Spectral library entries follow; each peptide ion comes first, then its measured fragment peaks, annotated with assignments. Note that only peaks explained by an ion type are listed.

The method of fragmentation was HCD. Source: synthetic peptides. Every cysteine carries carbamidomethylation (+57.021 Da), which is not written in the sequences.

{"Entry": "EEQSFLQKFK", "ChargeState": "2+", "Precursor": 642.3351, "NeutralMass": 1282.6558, "peak_mz": [101.0704, 120.0799, 129.1018, 147.1126, 231.0976, 241.0823, 259.0921, 277.1555, 294.1802, 369.1397, 387.1526, 422.2775, 504.2815, 504.7816, 513.2903, 550.3381, 577.8163, 603.2413, 633.3301, 663.4163, 716.3173, 810.4924, 897.5170, 1025.5786, 1137.5585], "y": [0.011, 0.011, 0.044, 0.040, 0.021, 0.021, 0.023, 0.029, 0.059, 0.020, 0.012, 0.037, 0.019, 0.036, 0.087, 0.018, 0.033, 0.019, 1.000, 0.044, 0.013, 0.036, 0.073, 0.030, 0.027], "label": ["Imm-Q", "Imm-F", "y1-H2O", "y1", "a2", "b2-H2O", "b2", "y2-NH3", "y2", "b3-H2O", "b3", "y3", "y8-H2O²⁺", "y8-NH3²⁺", "y8²⁺", "y4", "y9²⁺", "b5-H2O", "prec-H2O²⁺", "y5", "b6-H2O", "y6", "y7", "y8", "b9"]}
Conf.: almost certain, 99%

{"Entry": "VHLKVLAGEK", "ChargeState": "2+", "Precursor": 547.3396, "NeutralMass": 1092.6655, "peak_mz": [110.0716, 129.1024, 130.0862, 147.1128, 209.1403, 223.1558, 237.1345, 251.1501, 258.1444, 276.1554, 333.1757, 350.2183, 404.2121, 488.8002, 497.8059, 517.3013, 577.3817, 598.3564, 616.3676, 744.4620, 857.5463], "y": [0.108, 0.561, 0.222, 0.380, 0.168, 0.054, 0.998, 0.113, 0.145, 0.078, 0.091, 0.317, 0.104, 0.041, 1.000, 0.154, 0.048, 0.048, 0.205, 0.455, 0.973], "label": ["Imm-H", "y1-H2O", "y1-NH3", "y1", "a2", "int(HL-CO)", "b2", "int(HL)", "y2-H2O", "y2", "y3", "b3", "y4", "y9-H2O²⁺", "y9²⁺", "y5", "b5", "y6-H2O", "y6", "y7", "y8"]}
Conf.: almost certain, 99%

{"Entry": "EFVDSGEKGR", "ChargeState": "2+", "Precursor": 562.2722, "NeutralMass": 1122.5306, "peak_mz": [175.1197, 215.1007, 232.1389, 249.1228, 259.1064, 277.1177, 302.1354, 317.1697, 358.1754, 360.2354, 374.6823, 376.1846, 415.2100, 424.2168, 473.2017, 491.2150, 497.7492, 546.2975, 553.2672, 578.2483, 633.3313, 730.3472, 748.3583, 847.4268], "y": [0.040, 0.018, 0.028, 0.163, 0.043, 0.184, 0.011, 0.086, 0.033, 0.041, 0.050, 0.021, 0.011, 0.203, 0.023, 0.018, 0.101, 0.078, 1.000, 0.012, 0.156, 0.020, 0.301, 0.178], "label": ["y1", "int(VD)", "y2", "a2", "b2-H2O", "b2", "int(VDS)", "y6²⁺", "b3-H2O", "y3", "y7²⁺", "b3", "y8-H2O²⁺", "y8²⁺", "b4-H2O", "b4", "y9²⁺", "y5", "prec-H2O²⁺", "b5", "y6", "y7-H2O", "y7", "y8"]}
Conf.: almost certain, 99%